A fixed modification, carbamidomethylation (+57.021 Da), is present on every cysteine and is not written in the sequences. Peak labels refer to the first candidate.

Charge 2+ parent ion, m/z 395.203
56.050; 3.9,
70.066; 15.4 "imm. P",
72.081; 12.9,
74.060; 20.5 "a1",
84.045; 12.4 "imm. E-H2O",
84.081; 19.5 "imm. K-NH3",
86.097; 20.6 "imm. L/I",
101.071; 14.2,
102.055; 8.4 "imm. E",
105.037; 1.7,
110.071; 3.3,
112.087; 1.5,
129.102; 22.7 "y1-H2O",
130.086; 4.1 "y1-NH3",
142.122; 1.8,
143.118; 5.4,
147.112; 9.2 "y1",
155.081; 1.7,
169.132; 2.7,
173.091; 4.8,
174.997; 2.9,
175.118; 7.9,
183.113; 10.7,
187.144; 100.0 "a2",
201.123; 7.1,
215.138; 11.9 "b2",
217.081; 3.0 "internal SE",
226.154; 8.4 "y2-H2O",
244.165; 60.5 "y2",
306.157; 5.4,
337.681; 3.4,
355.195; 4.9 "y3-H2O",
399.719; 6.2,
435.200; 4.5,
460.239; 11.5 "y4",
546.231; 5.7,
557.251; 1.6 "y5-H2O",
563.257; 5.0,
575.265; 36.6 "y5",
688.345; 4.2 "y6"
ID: TLDSEPK (prob. 0.99)
Formula: C33H56N8O14
Calculated monoisotopic mass: 788.3916 Da
Intensity explained: 77%
Bond coverage: 5 of 6
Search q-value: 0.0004
Source protein: Glutamine synthetase (GLUL, F7CAM5)
Precursor neutral mass: 788.391 Da
Order not shown by the fragments: S4-E5

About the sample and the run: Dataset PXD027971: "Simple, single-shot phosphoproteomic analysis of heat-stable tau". Species listed for the study: Macaca mulatta and Rattus norvegicus. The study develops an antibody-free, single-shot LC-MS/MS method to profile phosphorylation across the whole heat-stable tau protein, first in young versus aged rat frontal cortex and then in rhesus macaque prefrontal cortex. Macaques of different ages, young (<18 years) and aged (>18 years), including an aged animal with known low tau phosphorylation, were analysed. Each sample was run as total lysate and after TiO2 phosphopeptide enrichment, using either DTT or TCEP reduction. Sample conditions: material: dorsolateral prefrontal cortex; time: 15.5 years of age; age group: young; extract: heat-stable fraction, total lysate (unenriched). Proteins were subjected to digestion with trypsin. Instrument used: Q Exactive.